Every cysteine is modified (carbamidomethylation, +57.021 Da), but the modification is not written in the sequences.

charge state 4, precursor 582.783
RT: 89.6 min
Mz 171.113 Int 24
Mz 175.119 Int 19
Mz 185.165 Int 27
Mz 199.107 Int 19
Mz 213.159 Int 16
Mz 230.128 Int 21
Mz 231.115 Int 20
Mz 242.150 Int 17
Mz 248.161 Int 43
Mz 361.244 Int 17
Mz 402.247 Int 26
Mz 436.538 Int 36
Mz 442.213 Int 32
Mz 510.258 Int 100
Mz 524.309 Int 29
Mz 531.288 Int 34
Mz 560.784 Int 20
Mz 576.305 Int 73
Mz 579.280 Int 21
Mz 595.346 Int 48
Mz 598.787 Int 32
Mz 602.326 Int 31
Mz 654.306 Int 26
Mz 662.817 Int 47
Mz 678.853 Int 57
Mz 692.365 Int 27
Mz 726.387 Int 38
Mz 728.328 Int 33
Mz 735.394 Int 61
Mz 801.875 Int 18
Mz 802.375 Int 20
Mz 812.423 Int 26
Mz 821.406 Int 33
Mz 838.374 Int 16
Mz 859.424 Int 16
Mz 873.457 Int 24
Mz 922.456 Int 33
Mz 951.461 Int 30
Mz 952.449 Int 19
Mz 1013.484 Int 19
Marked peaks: 248.161 (y2 +TK); 361.244 (y3 +L); 524.309 (y4 +Y); 595.346 (y5 +A); 726.387 (y6 +M); 873.457 (y7 +F); 859.424 (b7); 598.787 (b10++ +EHA); 662.817 (b11++ +Q); 442.213 (b11+++); 728.328 (b12++ +M); 801.875 (b13++ +F); 654.306 (b11-NH3++); 802.375 (b13++ isotope)
What it could be: {"KASKEEWEHAQMFMAYLTK": "99%"}
Modifications: none; Calculated mass: 2327.1079 Da; Bonds covered: 9 of 18; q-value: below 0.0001; Source protein: Ferritin (NEMVEDRAFT_v1g123261, A7SM22); Observed mass: 2327.103 Da

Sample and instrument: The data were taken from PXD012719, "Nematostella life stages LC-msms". Sample from Nematostella vectensis. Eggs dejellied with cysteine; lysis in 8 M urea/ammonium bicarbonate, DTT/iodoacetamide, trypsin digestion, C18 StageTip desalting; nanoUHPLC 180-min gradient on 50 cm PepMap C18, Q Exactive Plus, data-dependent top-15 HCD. Peptides were produced with trypsin as the protease. Ion dissociation was performed by HCD.